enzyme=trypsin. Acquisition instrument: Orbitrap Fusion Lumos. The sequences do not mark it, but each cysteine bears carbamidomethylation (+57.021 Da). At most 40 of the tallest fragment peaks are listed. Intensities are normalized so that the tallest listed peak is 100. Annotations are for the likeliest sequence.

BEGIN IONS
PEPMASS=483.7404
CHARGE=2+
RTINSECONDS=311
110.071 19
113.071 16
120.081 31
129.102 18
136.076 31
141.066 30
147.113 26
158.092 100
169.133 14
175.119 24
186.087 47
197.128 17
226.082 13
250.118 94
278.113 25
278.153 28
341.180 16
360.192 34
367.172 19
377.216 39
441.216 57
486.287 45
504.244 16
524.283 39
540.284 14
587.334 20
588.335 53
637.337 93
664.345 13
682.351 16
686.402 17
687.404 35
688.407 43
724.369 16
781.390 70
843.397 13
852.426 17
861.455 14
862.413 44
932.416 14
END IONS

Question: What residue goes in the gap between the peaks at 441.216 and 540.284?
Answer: The residue mass of valine (V) is 99.068, which matches the gap of 99.068.

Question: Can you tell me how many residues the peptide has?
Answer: 9 residues in total.

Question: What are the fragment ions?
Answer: 147.113 = y1 +K | 278.153 = y2 +M | 441.216 = y3 +Y | 540.284 = y4 +V | 637.337 = y5 +P | 724.369 = y6 +S | 781.390 = y7 +G | 852.426 = y8 +A | 186.087 = b2 +NA | 129.102 = y1-H2O | 226.082 = b3-NH3 | 158.092 = a2 | 341.180 = internal GSPV | 360.192 = internal PVY | 136.076 = Y immonium

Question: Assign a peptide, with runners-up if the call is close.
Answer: NAGSPVYMK (0.99)

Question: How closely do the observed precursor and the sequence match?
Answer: Calculated m/z 483.7393 implies an error of +2.3 ppm.

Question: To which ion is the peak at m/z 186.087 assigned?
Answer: For m/z 186.087, the assignment is b2: the first 2 residues (NA), charge 1+.